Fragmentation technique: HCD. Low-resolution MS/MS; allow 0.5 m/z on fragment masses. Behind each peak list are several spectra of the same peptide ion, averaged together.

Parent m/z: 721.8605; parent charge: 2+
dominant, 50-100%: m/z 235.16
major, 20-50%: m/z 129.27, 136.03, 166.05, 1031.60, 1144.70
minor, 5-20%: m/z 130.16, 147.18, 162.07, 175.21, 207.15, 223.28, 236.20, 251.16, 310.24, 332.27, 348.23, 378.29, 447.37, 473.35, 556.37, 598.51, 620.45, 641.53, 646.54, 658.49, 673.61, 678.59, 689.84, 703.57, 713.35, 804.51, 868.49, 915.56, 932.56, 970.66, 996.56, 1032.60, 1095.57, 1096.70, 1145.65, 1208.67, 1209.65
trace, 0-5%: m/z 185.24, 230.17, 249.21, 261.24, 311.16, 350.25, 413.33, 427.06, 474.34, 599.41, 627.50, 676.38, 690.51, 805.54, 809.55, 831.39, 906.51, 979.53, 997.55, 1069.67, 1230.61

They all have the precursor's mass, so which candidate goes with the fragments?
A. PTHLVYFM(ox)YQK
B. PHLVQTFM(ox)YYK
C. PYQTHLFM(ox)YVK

The answer is B. Per candidate, the matched b and y ions number 2 for A, 14 for B and 7 for C.

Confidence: 0.99
Explained peaks: 136.03 [immonium Y]; 147.18 [y1]; 207.15 [a2]; 235.16 [b2]; 310.24 [y2]; 348.23 [b3]; 447.37 [b4]; 473.35 [y3]; 620.45 [y4]; 658.49 [b6-H2O]; 673.61 [y10^2+]; 676.38 [b6]; 868.49 [y6]; 970.66 [b8]; 979.53 [y7-NH3]; 996.56 [y7]; 997.55 [y7 isotope]; 1095.57 [y8]; 1096.70 [y8 isotope]; 1208.67 [y9]; 1209.65 [y9 isotope]